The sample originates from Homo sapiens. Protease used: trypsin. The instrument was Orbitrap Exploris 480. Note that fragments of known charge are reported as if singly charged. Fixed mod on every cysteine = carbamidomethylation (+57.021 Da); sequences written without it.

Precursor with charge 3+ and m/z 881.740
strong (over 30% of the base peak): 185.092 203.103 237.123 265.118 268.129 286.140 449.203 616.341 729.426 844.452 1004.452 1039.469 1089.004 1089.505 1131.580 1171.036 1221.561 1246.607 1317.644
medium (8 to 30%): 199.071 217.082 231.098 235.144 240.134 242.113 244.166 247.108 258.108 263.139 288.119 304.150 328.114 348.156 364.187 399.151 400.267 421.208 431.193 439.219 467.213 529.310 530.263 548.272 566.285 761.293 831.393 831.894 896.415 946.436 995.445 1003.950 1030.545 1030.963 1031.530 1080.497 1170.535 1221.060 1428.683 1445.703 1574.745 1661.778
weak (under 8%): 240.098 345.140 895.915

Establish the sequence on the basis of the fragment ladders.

The neutral mass is 2642.198 Da for the 3+ precursor at m/z 881.740.

y series, read from the C-terminus, starting from water plus a proton (19.018):
y2 244.166: +225.148 = a gap consistent with K + P
y3 400.267: +156.101 = R
y4 529.310: +129.043 = E
y5 616.341: +87.031 = S
y6 729.426: +113.085 = L/I
y7 844.452: +115.026 = D
y9 1131.580: +287.128 = a gap consistent with M + R, or T + W
y10 1246.607: +115.027 = D
y11 1317.644: +71.037 = A
y12 1445.703: +128.059 = Q
y13 1574.745: +129.042 = E
y14 1661.778: +87.033 = S
Interval from the last y ion to the full peptide (MH+): 981.43 = residues left unassigned

Reading the b ions from the N-terminus, with a proton (1.007) as the start:
b2 203.103: +202.096 = a gap consistent with A + M, or T + T
b3 304.150: +101.047 = T
b4 467.213: +163.063 = Y
b5 566.285: +99.072 = V

The complement of y 1661.778 lies 416.15 from b 566.285: residues left unassigned

Partial sequence: {202.096}TYV{416.15}SEQAD{287.128}DLSER{225.148}. L = Leu or Ile.

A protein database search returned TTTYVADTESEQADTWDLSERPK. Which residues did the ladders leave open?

The gap of 202.096 is TT, calculated 202.095.
The gap of 416.15 is ADTE, calculated 416.154.
The gap of 287.128 is TW, calculated 287.127.
The gap of 225.148 is PK, calculated 225.148.
The peptide's calculated mass is 2642.198 Da.

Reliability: almost certain
Fragment annotation: 185.092: b2-18; 199.071: DT-18 internal; 203.103: b2; 217.082: DT internal; 231.098: TE internal; 235.144: YV-28 internal; 237.123: TY-28 internal; 240.098: EQ-18 internal; 244.166: y2; 247.108: TY-18 internal; 258.108: EQ internal; 263.139: YV internal; 265.118: TY internal; 286.140: b3-18; 288.119: ADT internal; 304.150: b3; 345.140: SEQ internal; 364.187: TYV internal; 400.267: y3; 439.219: a4; 449.203: b4-18; 467.213: b4; 529.310: y4; 548.272: b5-18; 566.285: b5; 616.341: y5; 729.426: y6; 831.393: y14^2; 831.894: y14^2+i; 844.452: y7; 895.915: y15^2; 896.415: y15^2+i; 946.436: y16^2; 995.445: y17-17^2; 1003.950: y17^2; 1004.452: y17^2+i; 1030.963: y18-17^2; 1039.469: y18^2; 1080.497: y19-17^2; 1089.004: y19^2; 1089.505: y19^2+i; 1131.580: y9; 1170.535: y20^2; 1171.036: y20^2+i; 1221.060: y21^2; 1221.561: y21^2+i; 1246.607: y10; 1317.644: y11; 1428.683: y12-17; 1445.703: y12; 1574.745: y13; 1661.778: y14